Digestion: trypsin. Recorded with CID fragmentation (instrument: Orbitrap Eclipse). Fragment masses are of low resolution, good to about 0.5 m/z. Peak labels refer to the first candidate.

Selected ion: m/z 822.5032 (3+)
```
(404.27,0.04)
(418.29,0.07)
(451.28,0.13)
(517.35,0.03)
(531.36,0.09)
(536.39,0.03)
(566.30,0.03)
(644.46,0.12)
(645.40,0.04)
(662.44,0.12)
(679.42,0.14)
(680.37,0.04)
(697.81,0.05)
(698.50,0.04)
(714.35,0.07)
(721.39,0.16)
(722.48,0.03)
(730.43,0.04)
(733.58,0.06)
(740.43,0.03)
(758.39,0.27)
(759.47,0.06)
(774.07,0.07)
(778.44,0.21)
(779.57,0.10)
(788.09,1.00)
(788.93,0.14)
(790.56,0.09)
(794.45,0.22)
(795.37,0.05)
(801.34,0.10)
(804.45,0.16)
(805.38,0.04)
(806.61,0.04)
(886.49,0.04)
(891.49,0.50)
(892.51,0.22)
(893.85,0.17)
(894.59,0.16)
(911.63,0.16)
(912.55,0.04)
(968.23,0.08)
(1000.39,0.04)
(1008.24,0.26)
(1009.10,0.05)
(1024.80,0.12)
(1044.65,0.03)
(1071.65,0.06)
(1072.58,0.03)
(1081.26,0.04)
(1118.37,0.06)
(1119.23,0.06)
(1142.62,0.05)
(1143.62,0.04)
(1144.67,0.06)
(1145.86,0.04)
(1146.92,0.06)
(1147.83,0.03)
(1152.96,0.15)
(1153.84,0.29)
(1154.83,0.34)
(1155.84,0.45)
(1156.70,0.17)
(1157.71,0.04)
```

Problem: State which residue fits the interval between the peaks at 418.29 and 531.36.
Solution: The spacing of 113.07 matches leucine or isoleucine (L/I), whose residue mass is 113.08.

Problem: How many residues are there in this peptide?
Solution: Peptide length = 15 residues.

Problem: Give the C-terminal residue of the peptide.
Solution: The residue is lysine (K).

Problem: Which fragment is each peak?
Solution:
788.09: b10 2+
891.49: y5
1008.24: b14 2+
892.51: y5 M+1
794.45: y4
893.85: b12 2+
911.63: y12 2+
679.42: y3
451.28: y1
1024.80: y14 2+
644.46: b3
662.44: y6 2+ or y3-NH3
790.56: y9 2+
531.36: b2
968.23: y13 2+
418.29: b1
733.58: y8 2+
1071.65: b8
1142.62: b9
795.37: y4 M+1
886.49: b6
680.37: y3 M+1
1143.62: b9 M+1
645.40: b3 M+1
1072.58: b8 M+1
566.30: y2
536.39: b8 2+

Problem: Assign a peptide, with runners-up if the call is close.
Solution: [+304.2071]-LLIGNANAAK[+304.2071]PDLDK[+304.2071] (confidence 99%)

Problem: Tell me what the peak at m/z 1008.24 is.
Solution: The ion observed at m/z 1008.24 is b14 2+. It represents the first 14 residues (LLIGNANAAKPDLD), charge 2+.

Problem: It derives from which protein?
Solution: Mitochondrial import receptor subunit TOM70 (TOMM70, O94826), residues 340 to 354.

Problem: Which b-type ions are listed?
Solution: b1, b2, b3, b6, b8, b9, b10, b12 and b14.